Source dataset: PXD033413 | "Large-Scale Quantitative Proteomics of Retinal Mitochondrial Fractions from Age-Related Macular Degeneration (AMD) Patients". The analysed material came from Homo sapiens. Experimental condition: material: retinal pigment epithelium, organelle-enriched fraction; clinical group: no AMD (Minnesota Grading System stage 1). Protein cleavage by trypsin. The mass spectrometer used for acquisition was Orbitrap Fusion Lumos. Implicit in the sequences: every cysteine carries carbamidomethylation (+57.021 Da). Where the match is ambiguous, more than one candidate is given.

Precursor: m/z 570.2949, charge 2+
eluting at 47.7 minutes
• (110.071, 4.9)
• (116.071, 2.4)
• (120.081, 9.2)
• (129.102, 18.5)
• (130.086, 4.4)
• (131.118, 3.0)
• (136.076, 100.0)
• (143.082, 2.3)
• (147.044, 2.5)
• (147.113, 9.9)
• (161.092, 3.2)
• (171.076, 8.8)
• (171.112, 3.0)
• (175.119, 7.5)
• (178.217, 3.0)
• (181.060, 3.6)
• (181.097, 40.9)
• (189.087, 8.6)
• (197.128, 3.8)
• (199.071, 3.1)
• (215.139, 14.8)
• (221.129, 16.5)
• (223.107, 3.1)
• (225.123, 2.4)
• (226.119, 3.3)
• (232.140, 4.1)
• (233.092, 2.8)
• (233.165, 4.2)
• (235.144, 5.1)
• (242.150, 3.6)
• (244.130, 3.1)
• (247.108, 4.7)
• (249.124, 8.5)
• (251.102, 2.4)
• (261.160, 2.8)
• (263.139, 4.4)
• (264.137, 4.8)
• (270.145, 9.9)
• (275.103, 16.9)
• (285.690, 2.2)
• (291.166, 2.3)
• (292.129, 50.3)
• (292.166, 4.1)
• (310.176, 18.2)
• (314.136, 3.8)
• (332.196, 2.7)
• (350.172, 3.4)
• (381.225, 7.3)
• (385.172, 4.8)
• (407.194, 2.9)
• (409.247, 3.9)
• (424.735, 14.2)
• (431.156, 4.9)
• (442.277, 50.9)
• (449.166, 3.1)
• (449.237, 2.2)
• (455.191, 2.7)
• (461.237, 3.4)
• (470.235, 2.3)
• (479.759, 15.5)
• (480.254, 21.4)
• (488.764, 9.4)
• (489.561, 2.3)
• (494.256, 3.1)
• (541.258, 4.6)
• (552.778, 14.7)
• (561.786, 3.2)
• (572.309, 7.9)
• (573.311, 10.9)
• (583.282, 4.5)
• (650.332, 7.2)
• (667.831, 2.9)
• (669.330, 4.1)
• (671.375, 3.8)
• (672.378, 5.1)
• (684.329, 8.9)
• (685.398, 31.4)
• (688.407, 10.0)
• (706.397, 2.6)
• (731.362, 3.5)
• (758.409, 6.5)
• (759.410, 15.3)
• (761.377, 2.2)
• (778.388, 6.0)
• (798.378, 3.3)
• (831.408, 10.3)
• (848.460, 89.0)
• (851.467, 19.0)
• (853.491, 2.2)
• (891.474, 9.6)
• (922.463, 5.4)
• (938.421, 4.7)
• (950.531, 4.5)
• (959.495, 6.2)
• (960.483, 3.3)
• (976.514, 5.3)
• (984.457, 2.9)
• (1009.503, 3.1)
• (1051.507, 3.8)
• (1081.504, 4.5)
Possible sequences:
  YQYDKPLGR [0.99]
Chemical formula: C52H78N14O15
Monoisotopic mass: 1138.5771 Da
Precursor error: -1.6 ppm
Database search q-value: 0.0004
Protein match: Peroxisomal bifunctional enzyme (EHHADH, Q08426)
Species: Homo sapiens
Observed mass: 1138.575 Da
Specificity: one end was not made by the enzyme
Residues the ladder does not order: P6-L7
Peak labels: 175.12 (y(1)), 232.14 (y(2)), 442.28 (y(4)), 285.69 (y(5)^2+), 685.40 (y(6)), 848.46 (y(7)), 424.74 (y(7)^2+), 976.51 (y(8)), 488.76 (y(8)^2+), 292.13 (b(2)), 455.19 (b(3)), 959.50 (y(8)-NH3), 479.76 (y(8)-H2O^2+), 480.25 (y(8)-NH3^2+), 275.10 (b(2)-NH3), 264.14 (a(2)), 561.79 (precursor-NH3^2+), 171.11 (internal LG), 244.13 (internal DK), 407.19 (internal YDK), 136.08 (immonium Y)